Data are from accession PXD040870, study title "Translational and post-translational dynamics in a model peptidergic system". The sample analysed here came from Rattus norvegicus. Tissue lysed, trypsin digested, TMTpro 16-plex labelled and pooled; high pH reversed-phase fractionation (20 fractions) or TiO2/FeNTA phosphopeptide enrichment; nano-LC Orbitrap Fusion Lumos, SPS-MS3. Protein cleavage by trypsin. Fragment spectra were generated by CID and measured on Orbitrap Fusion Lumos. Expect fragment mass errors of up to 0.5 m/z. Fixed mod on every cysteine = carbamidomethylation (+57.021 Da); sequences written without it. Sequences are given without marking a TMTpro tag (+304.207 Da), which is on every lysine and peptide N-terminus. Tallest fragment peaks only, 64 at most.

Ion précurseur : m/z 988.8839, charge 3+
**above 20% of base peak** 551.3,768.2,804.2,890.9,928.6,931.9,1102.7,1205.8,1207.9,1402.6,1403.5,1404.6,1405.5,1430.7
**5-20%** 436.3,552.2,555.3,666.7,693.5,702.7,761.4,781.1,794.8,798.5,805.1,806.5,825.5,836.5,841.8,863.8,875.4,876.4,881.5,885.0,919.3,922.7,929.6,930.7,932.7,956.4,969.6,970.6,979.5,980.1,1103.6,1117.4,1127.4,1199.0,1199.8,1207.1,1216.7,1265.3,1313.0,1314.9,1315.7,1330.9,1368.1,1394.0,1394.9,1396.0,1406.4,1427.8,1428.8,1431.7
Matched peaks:
436.3 → b1
551.3 → b2
552.2 → b2 isotope
555.3 → y4
761.4 → b4
768.2 → y7 2+
804.2 → b13 3+
825.5 → y8 2+
875.4 → y9 2+ or b5
890.9 → b15 3+
928.6 → b16 3+
931.9 → y10 2+ or b11 2+
969.6 → y5-H2O
970.6 → y5-NH3
1205.8 → b13 2+
1207.9 → y15 2+
1216.7 → b8
1265.3 → y16 2+
1315.7 → b9
1430.7 → b10
1431.7 → b10 isotope
Top hit: MDPLNNINVDKDKPYLY
Estimated confidence: 0.99
Could also be: none
Modified residues: only the fixed ones; Precursor mass error: +1.7 ppm; Share of listed intensity explained: 56%; Bonds covered: 9 of 16; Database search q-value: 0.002; Organism: Rattus norvegicus; Precursor neutral mass: 2963.630 Da; Termini: one end was not made by the enzyme